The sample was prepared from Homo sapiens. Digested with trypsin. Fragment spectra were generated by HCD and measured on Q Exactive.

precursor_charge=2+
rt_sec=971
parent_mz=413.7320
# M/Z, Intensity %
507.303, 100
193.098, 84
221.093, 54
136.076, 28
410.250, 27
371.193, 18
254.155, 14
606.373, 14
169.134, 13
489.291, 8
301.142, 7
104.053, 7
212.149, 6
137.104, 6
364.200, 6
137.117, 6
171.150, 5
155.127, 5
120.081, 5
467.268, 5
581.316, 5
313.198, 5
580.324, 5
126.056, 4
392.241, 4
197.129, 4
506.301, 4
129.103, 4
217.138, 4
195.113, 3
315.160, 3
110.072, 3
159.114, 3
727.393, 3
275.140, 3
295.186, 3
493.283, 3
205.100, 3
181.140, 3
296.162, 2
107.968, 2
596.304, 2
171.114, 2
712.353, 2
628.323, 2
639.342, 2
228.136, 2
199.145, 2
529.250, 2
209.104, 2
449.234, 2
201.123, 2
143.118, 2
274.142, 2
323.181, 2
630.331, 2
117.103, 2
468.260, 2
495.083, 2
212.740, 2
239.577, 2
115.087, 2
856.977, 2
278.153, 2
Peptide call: GYVPPTGK[Label:13C(6)15N(2)] (99%)
Chemical formula: C32[13C]6H59N7[15N]2O11; Theoretical neutral mass: 825.4476 Da; Precursor error: +2.2 ppm; Explained intensity: 71%; Source protein: Galectin-4 (LGALS4, P56470); Species: Homo sapiens; Precursor neutral mass: 825.449 Da; Stretches of unproven order: G1-Y2
Assignments: y5 507.30; a2 193.10; b2 221.09; immonium Y 136.08; y4 410.25; y5 2+ 254.16; y6 606.37; internal VP-CO 169.13; y5-H2O 489.29; y2 212.15; y1-H2O 137.12; y1 155.13; y3 313.20; y4-H2O 392.24; internal VP 197.13; internal PP 195.11; y3-H2O 295.19; internal PPT 296.16; internal PPT-H2O 278.15